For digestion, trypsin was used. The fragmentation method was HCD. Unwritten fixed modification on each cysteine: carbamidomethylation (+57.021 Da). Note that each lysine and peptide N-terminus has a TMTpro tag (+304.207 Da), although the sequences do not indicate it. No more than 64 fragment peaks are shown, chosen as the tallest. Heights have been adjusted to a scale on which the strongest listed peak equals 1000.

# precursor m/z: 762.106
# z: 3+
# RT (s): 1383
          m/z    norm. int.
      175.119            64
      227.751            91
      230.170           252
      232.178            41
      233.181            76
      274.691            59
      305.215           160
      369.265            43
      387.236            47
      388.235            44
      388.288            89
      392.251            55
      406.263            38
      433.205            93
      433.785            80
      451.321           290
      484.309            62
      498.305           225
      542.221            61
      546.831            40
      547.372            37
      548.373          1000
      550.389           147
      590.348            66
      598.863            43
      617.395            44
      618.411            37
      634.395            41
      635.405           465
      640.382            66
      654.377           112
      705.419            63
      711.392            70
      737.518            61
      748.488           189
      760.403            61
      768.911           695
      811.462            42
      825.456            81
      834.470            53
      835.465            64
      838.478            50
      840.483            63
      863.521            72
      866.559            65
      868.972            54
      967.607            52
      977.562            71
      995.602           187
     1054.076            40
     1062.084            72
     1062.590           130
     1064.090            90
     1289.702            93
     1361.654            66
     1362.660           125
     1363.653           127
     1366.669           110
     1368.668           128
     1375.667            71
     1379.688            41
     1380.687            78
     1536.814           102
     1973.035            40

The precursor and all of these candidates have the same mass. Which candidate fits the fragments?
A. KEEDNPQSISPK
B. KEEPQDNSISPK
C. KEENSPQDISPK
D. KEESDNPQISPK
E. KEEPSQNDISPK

KEEPSQNDISPK, option E. b and y ions matched in the spectrum: 16 for A, 17 for B, 18 for C, 16 for D and 22 for E.

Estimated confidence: 0.99
Peaks accounted for:
y2(2+): 274.69
intact tag: 305.22
b1(2+): 369.27
b2(2+): 433.79
y1: 451.32
b3(2+): 498.31
internal PSQND: 542.22
b4(2+): 546.83
y2: 548.37
b5(2+): 590.35
y3-18: 617.40
y3: 635.41
b6(2+): 654.38
b7(2+): 711.39
b1: 737.52
y4: 748.49
b8-17(2+): 760.40
b8(2+): 768.91
b9(2+): 825.46
y5: 863.52
b2: 866.56
b10(2+): 868.97
a3: 967.61
y6: 977.56
b3: 995.60
y9: 1289.70
b8: 1536.81